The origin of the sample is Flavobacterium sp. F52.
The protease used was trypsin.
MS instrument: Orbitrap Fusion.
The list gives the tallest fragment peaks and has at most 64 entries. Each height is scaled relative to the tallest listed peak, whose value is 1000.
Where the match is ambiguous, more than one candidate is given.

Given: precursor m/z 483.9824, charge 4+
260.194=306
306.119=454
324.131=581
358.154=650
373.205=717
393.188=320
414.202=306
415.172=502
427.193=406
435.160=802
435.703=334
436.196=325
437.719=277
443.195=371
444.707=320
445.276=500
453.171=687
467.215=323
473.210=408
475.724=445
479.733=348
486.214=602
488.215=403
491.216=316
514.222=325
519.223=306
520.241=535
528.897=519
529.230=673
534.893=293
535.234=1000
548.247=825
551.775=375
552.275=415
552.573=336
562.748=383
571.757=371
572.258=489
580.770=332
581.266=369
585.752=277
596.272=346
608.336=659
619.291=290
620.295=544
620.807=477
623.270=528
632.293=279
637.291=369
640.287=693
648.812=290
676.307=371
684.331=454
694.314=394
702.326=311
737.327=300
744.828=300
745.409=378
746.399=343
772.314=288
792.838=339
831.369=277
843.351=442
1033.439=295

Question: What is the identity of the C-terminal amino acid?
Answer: Lysine (K)

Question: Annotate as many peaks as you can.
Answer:
y2 +LK: 260.194
y4 +NA: 445.276
y5 +Y: 608.336
y6 +H: 745.409
y6²⁺: 373.205
y9²⁺ +GYH: 551.775
y10²⁺ +H: 620.295
y11²⁺ +G: 648.812
y12²⁺ +A: 684.331
b3 +EGH: 324.131
b4 +E: 453.171
b6 +IA: 637.291
b7 +G: 694.314
b8 +H: 831.369
b9²⁺ +G: 444.707
b13²⁺: 744.828
b14³⁺ +N: 534.893
b16³⁺ +AL: 596.272
b3-H2O: 306.119
b4-H2O: 435.160
b5-H2O: 548.247
b6-H2O: 619.291
b7-H2O: 676.307
b9-H2O²⁺: 435.703
b10-H2O: 1033.439
b11-H2O²⁺: 585.752
b14-H2O²⁺: 792.838
precursor-NH3⁴⁺: 479.733
int. HYN: 415.172
y9²⁺ M+1: 552.275

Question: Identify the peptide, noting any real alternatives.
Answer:
#1 EGHEIAGHGYHHYNALK - high, 99%

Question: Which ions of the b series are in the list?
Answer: b3, b4, b6, b7, b8, b9, b13, b14 and b16.